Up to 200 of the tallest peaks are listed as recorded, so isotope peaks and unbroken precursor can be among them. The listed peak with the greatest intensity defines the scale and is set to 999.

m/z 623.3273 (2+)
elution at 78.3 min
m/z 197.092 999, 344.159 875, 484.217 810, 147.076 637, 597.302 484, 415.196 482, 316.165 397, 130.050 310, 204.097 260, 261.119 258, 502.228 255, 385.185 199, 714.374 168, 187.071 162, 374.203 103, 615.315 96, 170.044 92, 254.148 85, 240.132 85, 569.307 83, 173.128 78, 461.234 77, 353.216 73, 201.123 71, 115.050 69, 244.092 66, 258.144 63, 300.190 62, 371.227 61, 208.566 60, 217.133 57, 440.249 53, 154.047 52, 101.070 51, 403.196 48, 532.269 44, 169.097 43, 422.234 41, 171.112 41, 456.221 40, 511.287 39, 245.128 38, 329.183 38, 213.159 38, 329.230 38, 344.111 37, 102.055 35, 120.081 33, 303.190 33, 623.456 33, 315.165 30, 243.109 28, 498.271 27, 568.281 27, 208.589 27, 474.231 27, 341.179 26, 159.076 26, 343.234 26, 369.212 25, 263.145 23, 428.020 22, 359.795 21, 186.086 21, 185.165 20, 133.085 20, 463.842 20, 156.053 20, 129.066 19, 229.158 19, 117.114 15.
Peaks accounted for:
- 147.076: y1
- 316.165: b3
- 130.050: y1-NH3
- 204.097: y2
- 261.119: y3
- 187.071: y2-NH3
- 374.203: y4
- 569.307: b6-H2O
- 244.092: y3-NH3
- 300.190: internal-SIV
- 371.227: internal-ASIV
- 101.070: imm Q
- 403.196: internal-PFAS
- 169.097: b2
- 456.221: b5-H2O
- 120.081: imm F
- 243.109: y3-H2O
- 474.231: b5
- 186.086: y2-H2O
- 129.066: y1-H2O
- 117.114: reporter
Interpretation: APFASIVADIGGQ 0.95
PTMs: none
Molecular formula: C56H88N14O18
Error: -0.0 ppm
Backbone bonds with an ion: 7 of 12
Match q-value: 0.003
Residues whose order the peaks leave open: A1-P2, A4-S5, I6-D9

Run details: Species listed for the study: Triticum aestivum and Triticum turgidum subsp. durum. The sample: material: wholemeal flour (grain); extract: total extractable protein (50% 1-propanol, Tris-HCl, DTT), tryptic peptides; itraq mix: control cultivar (114, 116) and ATI-silenced line (115, 117). The proteins had been digested by trypsin. The instrument used was Q Exactive HF.